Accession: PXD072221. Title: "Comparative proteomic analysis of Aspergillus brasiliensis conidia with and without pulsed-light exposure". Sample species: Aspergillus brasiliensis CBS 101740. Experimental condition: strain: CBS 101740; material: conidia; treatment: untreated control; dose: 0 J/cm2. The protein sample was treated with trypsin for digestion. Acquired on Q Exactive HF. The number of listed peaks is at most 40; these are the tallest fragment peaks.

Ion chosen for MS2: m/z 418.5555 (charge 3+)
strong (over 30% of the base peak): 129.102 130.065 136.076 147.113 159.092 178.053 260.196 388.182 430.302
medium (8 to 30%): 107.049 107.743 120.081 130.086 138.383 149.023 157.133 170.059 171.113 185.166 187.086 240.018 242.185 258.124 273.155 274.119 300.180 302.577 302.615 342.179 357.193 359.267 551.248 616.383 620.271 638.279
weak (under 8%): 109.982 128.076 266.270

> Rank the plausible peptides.
KGSDYSWAVLK
Match probability: 99%
Alternatives: -

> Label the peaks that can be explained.
128.076: b3-18^2, 129.102: y1-18, 130.086: y1-17, 136.076: imm. Y, 147.113: y1, 159.092: imm. W, 171.113: AV internal, 242.185: y2-18, 258.124: WA internal, 260.196: y2, 273.155: b3, 274.119: SW internal, 300.180: y5-17^2, 357.193: WAV internal, 359.267: y3, 388.182: b4, 430.302: y4, 551.248: b5, 616.383: y5, 620.271: b6-18, 638.279: b6

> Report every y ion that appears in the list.
y1, y2, y3, y4 and y5.

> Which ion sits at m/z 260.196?
m/z 260.196 is assigned as y2, that is, the last 2 residues (LK), charge 1+.